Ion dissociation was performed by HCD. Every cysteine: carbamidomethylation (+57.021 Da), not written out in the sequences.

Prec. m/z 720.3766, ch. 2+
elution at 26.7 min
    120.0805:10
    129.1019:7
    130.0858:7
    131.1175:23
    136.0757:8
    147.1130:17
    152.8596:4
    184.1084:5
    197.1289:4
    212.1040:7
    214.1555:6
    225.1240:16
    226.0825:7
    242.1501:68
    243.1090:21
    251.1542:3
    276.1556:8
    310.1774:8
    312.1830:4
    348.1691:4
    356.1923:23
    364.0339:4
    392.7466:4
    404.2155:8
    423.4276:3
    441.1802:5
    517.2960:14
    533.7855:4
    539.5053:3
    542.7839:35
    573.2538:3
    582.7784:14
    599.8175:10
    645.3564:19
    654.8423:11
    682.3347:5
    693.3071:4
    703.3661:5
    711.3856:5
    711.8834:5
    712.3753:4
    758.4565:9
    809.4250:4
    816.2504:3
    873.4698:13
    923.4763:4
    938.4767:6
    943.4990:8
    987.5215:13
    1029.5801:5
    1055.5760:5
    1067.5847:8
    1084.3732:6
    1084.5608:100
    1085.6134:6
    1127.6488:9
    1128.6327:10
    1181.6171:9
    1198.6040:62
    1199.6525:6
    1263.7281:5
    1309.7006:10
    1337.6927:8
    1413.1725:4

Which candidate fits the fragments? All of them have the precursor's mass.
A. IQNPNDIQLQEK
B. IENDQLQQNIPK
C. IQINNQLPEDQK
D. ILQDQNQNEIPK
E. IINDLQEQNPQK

Answer: A

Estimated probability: 99%
Assignments: [(129.1019, "y1-H2O"), (130.0858, "y1-NH3"), (147.1130, "y1"), (184.1084, "internal-NP-CO"), (212.1040, "internal-NP"), (214.1555, "a2"), (225.1240, "b2-NH3"), (242.1501, "b2"), (243.1090, "internal-QN"), (276.1556, "y2"), (356.1923, "b3"), (404.2155, "y3"), (517.2960, "y4"), (533.7855, "y9-H2O^2"), (542.7839, "y9^2"), (599.8175, "y10^2"), (645.3564, "y5"), (654.8423, "y11-H2O^2"), (711.3856, "precursor-H2O^2"), (711.8834, "precursor-H2O^2 iso1"), (873.4698, "y7"), (987.5215, "y8"), (1084.5608, "y9"), (1198.6040, "y10")]